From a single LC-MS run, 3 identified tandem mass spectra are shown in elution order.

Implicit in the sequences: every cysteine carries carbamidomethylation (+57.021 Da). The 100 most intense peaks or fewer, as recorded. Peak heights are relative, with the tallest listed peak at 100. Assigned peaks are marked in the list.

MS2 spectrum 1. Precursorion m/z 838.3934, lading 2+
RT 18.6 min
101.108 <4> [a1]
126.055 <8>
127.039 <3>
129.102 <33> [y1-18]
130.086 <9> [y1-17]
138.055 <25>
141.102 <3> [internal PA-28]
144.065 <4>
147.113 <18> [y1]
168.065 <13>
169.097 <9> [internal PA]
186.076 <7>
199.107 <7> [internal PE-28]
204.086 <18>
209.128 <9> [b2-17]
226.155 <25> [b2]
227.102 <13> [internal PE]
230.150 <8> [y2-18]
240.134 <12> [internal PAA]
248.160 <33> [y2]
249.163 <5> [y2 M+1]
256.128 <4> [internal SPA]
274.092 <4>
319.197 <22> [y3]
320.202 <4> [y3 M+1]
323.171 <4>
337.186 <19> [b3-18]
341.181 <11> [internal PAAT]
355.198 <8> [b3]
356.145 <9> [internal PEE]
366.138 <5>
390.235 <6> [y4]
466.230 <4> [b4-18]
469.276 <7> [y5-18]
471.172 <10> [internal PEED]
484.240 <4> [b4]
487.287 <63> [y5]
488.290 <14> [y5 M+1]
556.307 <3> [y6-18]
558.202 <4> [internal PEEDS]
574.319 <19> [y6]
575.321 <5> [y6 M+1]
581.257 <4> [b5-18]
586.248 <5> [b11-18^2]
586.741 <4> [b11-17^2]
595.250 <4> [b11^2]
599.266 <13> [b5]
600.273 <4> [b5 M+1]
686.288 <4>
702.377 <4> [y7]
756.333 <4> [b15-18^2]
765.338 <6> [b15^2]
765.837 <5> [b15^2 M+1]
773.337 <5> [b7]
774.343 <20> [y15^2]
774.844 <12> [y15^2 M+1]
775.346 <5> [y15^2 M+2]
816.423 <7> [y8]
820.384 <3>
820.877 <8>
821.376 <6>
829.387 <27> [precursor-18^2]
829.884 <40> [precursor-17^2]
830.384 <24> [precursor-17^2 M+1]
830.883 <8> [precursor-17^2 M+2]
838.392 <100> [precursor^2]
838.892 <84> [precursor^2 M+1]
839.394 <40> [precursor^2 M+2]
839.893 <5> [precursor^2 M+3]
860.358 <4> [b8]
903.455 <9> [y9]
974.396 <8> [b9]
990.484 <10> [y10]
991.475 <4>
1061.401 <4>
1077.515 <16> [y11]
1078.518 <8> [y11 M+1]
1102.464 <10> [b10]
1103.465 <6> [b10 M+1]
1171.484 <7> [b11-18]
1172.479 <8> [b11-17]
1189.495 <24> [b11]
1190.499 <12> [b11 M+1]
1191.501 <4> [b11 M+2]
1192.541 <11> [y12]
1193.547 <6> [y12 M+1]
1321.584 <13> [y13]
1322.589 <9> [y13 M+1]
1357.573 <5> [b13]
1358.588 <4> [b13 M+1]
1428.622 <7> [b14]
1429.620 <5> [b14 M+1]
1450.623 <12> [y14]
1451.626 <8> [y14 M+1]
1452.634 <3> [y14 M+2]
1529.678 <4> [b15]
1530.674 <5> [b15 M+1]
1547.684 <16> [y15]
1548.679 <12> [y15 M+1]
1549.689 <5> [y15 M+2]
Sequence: KPEEDSSSNQSPAATK, near certain, 99%
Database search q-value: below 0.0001
Protein's organism: Homo sapiens
Order taken from the database: none

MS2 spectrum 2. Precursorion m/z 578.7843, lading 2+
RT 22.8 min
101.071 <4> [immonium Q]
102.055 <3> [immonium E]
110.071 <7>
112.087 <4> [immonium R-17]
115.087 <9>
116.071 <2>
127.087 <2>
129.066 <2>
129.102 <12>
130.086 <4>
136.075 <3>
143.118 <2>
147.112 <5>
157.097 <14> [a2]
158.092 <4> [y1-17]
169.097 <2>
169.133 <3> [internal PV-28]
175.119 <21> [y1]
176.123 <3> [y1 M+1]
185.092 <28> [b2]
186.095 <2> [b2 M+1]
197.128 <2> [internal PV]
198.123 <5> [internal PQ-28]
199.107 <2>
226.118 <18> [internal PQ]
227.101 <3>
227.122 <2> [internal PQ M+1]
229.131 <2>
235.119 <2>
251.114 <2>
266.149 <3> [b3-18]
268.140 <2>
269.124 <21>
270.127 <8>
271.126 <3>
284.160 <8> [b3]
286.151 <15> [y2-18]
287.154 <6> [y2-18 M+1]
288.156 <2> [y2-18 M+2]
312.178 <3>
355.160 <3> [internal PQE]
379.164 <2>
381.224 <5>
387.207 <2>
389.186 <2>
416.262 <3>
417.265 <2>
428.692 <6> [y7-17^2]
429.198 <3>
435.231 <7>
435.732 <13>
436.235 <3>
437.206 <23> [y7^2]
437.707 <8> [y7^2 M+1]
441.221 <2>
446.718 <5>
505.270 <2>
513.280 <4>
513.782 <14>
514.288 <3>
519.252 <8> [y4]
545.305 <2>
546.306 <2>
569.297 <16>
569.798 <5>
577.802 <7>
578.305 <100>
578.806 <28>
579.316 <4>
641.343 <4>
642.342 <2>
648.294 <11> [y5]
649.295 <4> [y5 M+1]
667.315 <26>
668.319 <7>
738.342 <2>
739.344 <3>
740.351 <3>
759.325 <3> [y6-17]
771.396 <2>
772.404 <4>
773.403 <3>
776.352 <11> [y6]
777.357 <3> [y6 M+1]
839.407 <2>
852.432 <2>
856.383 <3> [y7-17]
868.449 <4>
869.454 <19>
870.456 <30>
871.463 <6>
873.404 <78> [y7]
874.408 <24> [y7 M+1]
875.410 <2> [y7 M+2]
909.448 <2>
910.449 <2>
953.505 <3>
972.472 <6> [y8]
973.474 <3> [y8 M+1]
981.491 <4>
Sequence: SPVPQESQER, near certain, 99%
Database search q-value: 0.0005
Protein's organism: Homo sapiens
Order taken from the database: S1-P2, S7-E9
Further peaks fit a co-eluting peptide: ERPPEEVAAR, 2+, precursor 577.30. Ions: 416.262 = y4, 545.305 = y5, 738.342 = b6, 771.396 = y7, 868.449 = y8

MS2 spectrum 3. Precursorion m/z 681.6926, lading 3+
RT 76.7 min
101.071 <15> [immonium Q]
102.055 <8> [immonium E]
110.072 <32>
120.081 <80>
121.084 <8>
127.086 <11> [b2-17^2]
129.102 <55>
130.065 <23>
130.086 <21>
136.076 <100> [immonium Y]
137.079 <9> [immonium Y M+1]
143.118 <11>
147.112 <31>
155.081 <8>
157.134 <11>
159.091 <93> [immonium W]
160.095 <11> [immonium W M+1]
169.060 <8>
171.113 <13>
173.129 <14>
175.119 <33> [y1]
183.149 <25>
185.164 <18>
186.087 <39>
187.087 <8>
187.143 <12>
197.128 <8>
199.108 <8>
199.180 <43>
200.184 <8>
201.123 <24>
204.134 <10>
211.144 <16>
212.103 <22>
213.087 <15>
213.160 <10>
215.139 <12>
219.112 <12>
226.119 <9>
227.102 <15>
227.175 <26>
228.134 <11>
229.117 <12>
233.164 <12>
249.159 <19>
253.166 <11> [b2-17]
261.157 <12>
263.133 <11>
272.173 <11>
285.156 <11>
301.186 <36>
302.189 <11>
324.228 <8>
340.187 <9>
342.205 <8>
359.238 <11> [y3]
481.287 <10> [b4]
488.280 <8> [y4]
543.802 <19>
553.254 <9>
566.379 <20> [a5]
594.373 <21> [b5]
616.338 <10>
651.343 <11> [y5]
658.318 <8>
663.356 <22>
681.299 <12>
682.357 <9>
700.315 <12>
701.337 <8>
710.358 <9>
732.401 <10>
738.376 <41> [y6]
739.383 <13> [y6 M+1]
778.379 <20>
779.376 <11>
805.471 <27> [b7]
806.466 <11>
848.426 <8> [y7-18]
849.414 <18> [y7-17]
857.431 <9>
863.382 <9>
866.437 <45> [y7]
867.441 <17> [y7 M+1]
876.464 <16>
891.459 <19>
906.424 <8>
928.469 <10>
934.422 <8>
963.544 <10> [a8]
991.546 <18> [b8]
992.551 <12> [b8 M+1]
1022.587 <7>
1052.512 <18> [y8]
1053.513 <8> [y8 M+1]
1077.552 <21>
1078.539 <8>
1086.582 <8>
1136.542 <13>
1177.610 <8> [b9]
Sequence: LRPNIPNWWQSYEALR, near certain, 99%
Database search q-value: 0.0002
Protein's organism: Homo sapiens
Order taken from the database: L1-N4, P6-N7, A14-L15

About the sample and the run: The origin of the sample is Homo sapiens. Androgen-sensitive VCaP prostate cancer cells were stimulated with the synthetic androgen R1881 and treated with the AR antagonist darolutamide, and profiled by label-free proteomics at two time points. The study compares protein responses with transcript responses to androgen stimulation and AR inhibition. The sample: strain: VCaP; material: prostate cancer cell line. The peptides result from digestion with trypsin. Fragment spectra were generated by HCD and measured on Q Exactive Plus.